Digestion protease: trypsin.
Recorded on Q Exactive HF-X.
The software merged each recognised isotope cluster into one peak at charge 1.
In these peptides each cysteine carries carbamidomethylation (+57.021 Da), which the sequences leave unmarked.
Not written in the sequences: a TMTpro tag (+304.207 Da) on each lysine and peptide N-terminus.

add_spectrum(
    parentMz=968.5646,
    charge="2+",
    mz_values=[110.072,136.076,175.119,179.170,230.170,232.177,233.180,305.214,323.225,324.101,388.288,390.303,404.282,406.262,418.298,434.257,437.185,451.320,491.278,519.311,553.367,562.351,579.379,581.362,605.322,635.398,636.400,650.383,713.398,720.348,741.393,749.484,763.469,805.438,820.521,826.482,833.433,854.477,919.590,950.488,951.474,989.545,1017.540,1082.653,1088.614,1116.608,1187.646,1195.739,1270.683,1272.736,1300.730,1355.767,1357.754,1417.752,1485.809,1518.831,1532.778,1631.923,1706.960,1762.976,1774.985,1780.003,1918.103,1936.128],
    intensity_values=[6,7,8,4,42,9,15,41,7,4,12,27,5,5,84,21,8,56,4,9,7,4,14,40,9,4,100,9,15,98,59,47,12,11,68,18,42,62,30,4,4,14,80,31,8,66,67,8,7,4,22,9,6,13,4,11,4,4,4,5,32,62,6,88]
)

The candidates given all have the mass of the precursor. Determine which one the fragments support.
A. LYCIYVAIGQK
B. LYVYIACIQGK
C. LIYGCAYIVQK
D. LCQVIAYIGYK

LYCIYVAIGQK, labeled A.

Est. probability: 99%
Explained peaks: imm Y = 136.076, intact tag = 305.214, int YC = 324.101, a1 = 390.303, b1 = 418.298, int YCI = 437.185, y1 = 451.320, a2 = 553.367, y2-NH3 = 562.351, y2 = 579.379, b2 = 581.362, y3 = 636.400, a3 = 713.398, b3 = 741.393, y4 = 749.484, y5 = 820.521, a4 = 826.482, b4 = 854.477, y6 = 919.590, a5 = 989.545, b5 = 1017.540, y7 = 1082.653, a6 = 1088.614, b6 = 1116.608, b7 = 1187.646, y8 = 1195.739, a8 = 1272.736, b8 = 1300.730, y9 = 1355.767, b9 = 1357.754, b10 = 1485.809, y10 = 1518.831, precursor = 1936.128